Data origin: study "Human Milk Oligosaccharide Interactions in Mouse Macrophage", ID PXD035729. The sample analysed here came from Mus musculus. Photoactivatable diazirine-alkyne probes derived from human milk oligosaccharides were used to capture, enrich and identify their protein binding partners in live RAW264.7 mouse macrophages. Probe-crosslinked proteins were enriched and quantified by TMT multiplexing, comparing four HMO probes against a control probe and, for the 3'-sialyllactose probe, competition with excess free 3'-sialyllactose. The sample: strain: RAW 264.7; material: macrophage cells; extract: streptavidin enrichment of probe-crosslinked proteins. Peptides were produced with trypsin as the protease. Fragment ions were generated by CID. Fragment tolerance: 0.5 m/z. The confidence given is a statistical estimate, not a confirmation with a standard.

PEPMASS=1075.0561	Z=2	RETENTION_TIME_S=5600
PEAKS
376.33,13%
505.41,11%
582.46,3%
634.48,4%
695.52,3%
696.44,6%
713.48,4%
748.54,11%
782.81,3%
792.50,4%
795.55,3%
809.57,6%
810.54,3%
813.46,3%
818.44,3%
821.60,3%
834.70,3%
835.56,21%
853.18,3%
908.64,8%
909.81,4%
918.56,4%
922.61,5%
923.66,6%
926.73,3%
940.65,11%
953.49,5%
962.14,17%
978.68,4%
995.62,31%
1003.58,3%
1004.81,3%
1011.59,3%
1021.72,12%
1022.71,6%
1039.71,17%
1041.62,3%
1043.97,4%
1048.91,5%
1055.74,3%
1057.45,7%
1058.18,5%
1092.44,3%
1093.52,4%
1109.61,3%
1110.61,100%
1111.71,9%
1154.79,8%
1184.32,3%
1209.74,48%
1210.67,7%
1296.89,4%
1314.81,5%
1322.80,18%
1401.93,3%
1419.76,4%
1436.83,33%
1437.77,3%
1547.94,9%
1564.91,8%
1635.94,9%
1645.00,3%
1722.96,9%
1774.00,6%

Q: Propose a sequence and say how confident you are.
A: LISLSAQNLVDC(+57.02)SNEEK(+229.16) (secure, 99%)

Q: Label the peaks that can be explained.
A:
ion	m/z
y1	376.33
y2	505.41
y3	634.48
b7-H2O	695.52
b7-NH3	696.44
b7	713.48
y4	748.54
b8-H2O	809.57
y5	835.56
y14++	918.56
b9-H2O	922.61
b9-NH3	923.66
b9	940.65
y15++	962.14
y6	995.62
b10-H2O	1021.72
b10	1039.71
y7-NH3	1093.52
y7	1110.61
y7 isotope	1111.71
b11	1154.79
y8	1209.74
y8 isotope	1210.67
b12-H2O	1296.89
b12	1314.81
y9	1322.80
b13	1401.93
y10-NH3	1419.76
y10	1436.83
y10 isotope	1437.77
y11-NH3	1547.94
y11	1564.91
y12	1635.94
b15	1645.00
y13	1722.96
b16	1774.00